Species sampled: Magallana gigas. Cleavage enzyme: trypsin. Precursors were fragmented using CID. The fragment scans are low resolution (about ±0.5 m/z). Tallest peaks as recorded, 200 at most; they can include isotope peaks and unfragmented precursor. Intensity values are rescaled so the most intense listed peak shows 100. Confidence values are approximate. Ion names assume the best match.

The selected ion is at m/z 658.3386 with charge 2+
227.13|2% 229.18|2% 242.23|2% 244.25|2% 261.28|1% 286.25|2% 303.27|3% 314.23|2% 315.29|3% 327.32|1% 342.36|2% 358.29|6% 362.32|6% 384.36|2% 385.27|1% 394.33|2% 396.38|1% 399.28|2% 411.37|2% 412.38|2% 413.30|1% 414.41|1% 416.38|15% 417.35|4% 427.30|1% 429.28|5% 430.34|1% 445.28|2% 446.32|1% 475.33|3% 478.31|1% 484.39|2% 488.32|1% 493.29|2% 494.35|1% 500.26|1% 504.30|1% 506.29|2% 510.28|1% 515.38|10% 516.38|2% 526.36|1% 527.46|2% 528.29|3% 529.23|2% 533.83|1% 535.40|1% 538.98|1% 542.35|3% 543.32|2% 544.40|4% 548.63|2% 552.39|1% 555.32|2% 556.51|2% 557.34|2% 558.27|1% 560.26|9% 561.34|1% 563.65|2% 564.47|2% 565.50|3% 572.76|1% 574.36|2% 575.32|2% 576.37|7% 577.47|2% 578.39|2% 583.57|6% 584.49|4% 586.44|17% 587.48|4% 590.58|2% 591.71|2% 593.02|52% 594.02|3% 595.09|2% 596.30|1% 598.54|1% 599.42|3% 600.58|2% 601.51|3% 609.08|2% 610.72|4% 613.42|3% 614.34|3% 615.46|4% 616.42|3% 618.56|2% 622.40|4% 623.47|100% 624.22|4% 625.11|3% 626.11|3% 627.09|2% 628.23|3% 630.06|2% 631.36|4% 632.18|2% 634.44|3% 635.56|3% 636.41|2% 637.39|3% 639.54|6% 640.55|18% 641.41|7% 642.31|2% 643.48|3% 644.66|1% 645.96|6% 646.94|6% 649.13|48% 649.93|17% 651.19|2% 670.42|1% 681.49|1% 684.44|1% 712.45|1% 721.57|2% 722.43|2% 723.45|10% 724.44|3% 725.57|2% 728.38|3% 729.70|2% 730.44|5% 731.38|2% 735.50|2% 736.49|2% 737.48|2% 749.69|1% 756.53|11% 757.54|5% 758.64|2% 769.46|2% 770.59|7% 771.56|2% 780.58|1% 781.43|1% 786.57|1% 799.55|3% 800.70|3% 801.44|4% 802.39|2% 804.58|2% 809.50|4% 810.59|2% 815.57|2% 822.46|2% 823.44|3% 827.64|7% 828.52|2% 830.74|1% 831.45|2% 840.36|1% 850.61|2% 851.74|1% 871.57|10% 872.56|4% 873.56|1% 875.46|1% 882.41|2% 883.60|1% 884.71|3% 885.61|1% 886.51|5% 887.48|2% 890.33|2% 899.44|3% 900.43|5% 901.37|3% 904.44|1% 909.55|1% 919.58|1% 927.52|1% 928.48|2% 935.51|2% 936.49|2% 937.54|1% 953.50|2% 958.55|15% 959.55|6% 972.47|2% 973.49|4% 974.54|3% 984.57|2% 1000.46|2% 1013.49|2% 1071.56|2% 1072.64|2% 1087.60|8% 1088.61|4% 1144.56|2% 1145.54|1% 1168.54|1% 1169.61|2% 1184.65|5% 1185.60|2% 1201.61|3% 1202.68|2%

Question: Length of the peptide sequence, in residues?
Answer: The peptide is 12 residues long.

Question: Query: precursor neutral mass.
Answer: Applying (m/z − 1.00728) × 2 yields 1314.663 Da.

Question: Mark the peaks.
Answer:
303.27: y2 +QR
416.38: y3 +I
515.38: y4 +V
586.44: y5 +A
756.53: y7 +VA
871.57: y8 +D
958.55: y9 +S
1087.60: y10 +E
1184.65: y11 +P
593.02: y11++
229.18: b2 +MP
358.29: b3 +E
560.26: b5 +SD
730.44: b7 +VA
801.44: b8 +A
900.43: b9 +V
1013.49: b10 +I
649.13: p-H2O++
417.35: y3 M+1
516.38: y4 M+1
561.34: b5 M+1
587.48: y5 M+1
731.38: b7 M+1
757.54: y7 M+1
802.39: b8 M+1
872.56: y8 M+1
901.37: b9 M+1
959.55: y9 M+1
1088.61: y10 M+1
1185.60: y11 M+1

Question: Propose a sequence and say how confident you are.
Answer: MPESDVAAVIQR
Confidence in the match: very high

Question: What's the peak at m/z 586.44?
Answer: The peak at m/z 586.44 comes from y5, that is, the last 5 residues (AVIQR), charge 1+.

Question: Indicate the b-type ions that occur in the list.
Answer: b2, b3, b5, b7, b8, b9 and b10.

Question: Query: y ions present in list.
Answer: y2, y3, y4, y5, y7, y8, y9, y10 and y11.